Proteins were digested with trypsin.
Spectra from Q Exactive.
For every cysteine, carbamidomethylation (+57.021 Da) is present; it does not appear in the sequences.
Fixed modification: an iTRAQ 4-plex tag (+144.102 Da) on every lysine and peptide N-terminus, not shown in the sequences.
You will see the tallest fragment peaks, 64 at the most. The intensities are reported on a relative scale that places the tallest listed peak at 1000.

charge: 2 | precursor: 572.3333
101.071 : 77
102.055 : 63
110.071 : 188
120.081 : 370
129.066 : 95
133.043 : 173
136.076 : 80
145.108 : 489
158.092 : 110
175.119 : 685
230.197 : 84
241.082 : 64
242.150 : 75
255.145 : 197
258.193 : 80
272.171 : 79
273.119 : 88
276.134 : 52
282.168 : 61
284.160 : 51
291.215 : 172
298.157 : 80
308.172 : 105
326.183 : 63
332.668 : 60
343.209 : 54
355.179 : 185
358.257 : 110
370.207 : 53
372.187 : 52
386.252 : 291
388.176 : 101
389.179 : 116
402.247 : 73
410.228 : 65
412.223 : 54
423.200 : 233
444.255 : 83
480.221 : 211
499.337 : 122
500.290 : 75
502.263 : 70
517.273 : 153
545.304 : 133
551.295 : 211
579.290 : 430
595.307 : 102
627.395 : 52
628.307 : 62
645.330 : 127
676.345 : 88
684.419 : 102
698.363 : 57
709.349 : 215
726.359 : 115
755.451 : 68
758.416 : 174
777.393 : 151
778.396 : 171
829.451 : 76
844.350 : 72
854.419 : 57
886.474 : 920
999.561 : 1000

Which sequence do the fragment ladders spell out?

Precursor (2+) at m/z 572.3333: neutral mass 1142.652 Da.

y series, C-terminal residue first, counted from water plus a proton (19.018):
y1 175.119: +156.101 = R
y ion 517.273: +342.154 = a stretch that the mass alone does not identify
y ion 645.330: +128.057 = Q
y ion 758.416: +113.086 = L/I
y ion 829.451: +71.035 = A
y ion 886.474: +57.023 = G
Spacing between the final y ion and MH+: 257.19 = L/I with the terminal +144.10

Starting from a proton (1.007), the b series reads from the N-terminus:
b1 258.193: +257.186 = L/I with the terminal +144.10
b ion 386.252: +128.059 = a gap that could be Q, or A + G
b ion 499.337: +113.085 = L/I
b ion 627.395: +128.058 = Q
b ion 684.419: +57.024 = G
b ion 755.451: +71.032 = A
Final b -> MH+ less water: 370.20 = a stretch that the mass alone does not identify

The complement of y 175.119 lies 214.10 from b 755.451: a gap that could be D + V

These singly charged ions give only part of the sequence: LGALQGA{214.10}R. L stands for leucine or isoleucine, which have the same mass.

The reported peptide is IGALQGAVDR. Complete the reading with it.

The gap of 214.10 is VD, calculated 214.095.
Calculated mass 1142.653 Da; observed 1142.652 Da.

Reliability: 0.99
Assignments:
  101.071 Q immonium
  145.108 cleaved tag
  158.092 y_1-17
  175.119 y_1
  230.197 a_1
  242.150 int. GAL
  258.193 b_1
  273.119 y_2-17
  358.257 a_3
  370.207 int. GALQ
  372.187 y_3-17
  386.252 b_3
  499.337 b_4
  517.273 y_5
  627.395 b_5
  628.307 y_6-17
  645.330 y_6
  684.419 b_6
  755.451 b_7
  758.416 y_7
  829.451 y_8
  886.474 y_9